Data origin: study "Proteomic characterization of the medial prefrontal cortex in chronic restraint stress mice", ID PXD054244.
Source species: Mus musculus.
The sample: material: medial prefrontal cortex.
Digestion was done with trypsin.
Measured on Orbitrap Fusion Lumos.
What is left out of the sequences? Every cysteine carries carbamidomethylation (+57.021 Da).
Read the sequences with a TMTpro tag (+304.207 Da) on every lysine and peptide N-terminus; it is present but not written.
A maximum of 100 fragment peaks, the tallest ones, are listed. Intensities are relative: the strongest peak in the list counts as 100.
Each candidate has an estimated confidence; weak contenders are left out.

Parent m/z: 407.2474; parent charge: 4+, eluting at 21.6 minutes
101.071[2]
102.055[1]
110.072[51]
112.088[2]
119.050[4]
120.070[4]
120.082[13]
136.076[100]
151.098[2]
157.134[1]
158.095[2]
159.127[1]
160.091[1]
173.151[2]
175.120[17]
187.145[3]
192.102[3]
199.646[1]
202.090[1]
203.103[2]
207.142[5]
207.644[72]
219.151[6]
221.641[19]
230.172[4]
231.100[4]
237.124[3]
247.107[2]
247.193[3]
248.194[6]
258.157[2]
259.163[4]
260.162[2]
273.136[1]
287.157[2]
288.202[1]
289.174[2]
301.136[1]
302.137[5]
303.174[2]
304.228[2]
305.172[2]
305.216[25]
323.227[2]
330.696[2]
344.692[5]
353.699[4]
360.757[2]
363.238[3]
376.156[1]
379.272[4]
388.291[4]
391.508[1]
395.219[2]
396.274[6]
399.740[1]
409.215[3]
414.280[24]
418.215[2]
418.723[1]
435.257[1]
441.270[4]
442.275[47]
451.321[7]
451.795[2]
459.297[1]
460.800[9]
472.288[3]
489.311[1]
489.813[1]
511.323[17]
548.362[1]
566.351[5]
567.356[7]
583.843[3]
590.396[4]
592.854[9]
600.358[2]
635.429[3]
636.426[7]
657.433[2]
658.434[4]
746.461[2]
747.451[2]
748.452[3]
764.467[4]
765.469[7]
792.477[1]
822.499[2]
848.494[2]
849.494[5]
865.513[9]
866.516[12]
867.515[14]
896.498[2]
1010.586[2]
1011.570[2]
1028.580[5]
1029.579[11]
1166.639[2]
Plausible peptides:
1. HYTEAIKR - 99%
PTMs: only the fixed ones
Molecular formula: C61[13C]14H122N16[15N]4O19
Monoisotopic mass: 1624.9546 Da
Precursor mass error: +3.6 ppm
Explained intensity: 53%
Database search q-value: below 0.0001
Source protein: Stress-induced-phosphoprotein 1 (Stip1, Q60864)
Residues: 382-389
Peak identities: E immonium 102.055 | H immonium 110.072 | R-NH3 immonium 112.088 | Y immonium 136.076 | y1-NH3 158.095 | y1 175.120 | int TE-CO 203.103 | b1^2+ 221.641 | int TE 231.100 | int TEA 302.137 | b2^2+ 303.174 | cleaved tag 305.216 | b3-H2O^2+ 344.692 | b3^2+ 353.699 | y3^2+ 360.757 | y4^2+ 396.274 | b4-H2O^2+ 409.215 | a1 414.280 | b4^2+ 418.215 | b1 442.275 | y5-H2O^2+ 451.795 | y5^2+ 460.800 | y6^2+ 511.323 | y7-H2O^2+ 583.843 | y2-NH3 590.396 | y7^2+ 592.854